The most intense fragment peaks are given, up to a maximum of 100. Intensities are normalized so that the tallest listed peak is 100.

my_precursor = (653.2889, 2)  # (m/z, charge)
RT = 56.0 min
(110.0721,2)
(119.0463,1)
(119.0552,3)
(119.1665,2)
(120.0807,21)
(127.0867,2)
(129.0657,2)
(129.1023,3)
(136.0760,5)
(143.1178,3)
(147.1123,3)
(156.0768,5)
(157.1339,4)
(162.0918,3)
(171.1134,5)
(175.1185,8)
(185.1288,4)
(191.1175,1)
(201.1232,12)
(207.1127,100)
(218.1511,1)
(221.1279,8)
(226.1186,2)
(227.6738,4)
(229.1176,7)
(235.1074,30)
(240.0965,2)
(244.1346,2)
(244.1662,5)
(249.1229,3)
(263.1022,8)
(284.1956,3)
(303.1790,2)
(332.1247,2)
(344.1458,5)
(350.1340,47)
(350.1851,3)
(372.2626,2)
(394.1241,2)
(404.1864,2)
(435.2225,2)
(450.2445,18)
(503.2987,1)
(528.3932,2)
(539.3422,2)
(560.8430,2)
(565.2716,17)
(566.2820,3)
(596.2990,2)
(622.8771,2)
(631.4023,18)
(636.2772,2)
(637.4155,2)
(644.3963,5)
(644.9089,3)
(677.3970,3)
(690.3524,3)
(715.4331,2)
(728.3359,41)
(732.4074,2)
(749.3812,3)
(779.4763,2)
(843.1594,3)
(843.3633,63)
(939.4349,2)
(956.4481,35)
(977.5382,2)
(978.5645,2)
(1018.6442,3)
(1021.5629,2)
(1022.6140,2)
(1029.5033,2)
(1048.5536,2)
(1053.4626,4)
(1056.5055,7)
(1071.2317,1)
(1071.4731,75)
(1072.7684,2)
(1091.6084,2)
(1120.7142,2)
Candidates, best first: {"SFDLDYDFQR": "high"}
Modifications: none | Formula: C59H80N14O20 | Protein: Heterogeneous nuclear ribonucleoproteins C1/C2 (HNRNPC, P07910) | Residues: 121-130 | Measured neutral mass: 1304.563 Da | Termini: one end was not made by the enzyme | Order taken from the database: S1-F2
Labelled peaks:
120.0807  immonium F
136.0760  immonium Y
175.1185  y_1
201.1232  int(DL-CO)
207.1127  a_2
229.1176  int(DL)
235.1074  b_2
263.1022  int(FD)
303.1790  y_2
332.1247  b_3-H2O
344.1458  int(DLD)
350.1340  b_3
394.1241  int(DYD)
450.2445  y_3
565.2716  y_4
728.3359  y_5
843.3633  y_6
956.4481  y_7
1053.4626  y_8-H2O
1071.4731  y_8

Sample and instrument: Material from Homo sapiens was analysed. Sample details: material: colon biopsy tissue; clinical group: severe ulcerative colitis; treatment: none (no infliximab history). Protein digestion was performed with trypsin. Fragmentation was carried out by HCD, with Orbitrap Exploris 480 as the instrument.